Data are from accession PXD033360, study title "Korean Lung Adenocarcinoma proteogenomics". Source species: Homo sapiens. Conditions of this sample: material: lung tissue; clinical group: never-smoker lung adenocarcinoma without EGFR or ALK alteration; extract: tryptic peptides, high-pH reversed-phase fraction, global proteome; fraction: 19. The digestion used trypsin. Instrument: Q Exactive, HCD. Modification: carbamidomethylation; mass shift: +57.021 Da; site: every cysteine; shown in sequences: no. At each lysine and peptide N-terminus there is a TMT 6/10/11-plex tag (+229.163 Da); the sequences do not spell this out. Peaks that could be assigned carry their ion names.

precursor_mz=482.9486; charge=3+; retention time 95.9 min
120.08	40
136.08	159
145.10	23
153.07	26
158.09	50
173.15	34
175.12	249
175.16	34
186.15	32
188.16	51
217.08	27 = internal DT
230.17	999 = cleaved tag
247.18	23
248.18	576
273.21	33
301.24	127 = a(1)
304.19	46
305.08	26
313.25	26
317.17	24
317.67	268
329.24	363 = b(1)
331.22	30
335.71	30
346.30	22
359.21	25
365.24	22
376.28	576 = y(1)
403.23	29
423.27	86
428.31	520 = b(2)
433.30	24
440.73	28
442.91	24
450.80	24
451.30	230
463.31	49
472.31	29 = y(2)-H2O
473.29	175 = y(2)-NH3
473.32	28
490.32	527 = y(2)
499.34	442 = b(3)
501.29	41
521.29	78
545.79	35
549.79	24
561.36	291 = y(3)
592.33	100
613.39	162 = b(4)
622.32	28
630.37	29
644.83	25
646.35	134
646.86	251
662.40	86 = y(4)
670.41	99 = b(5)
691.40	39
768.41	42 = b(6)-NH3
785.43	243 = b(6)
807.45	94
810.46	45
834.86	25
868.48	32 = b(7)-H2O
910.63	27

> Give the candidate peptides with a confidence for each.
VVANGDTANK (confident)

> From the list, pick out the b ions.
b1, b2, b3, b4, b5 and b6.

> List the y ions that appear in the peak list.
y1, y2, y3 and y4.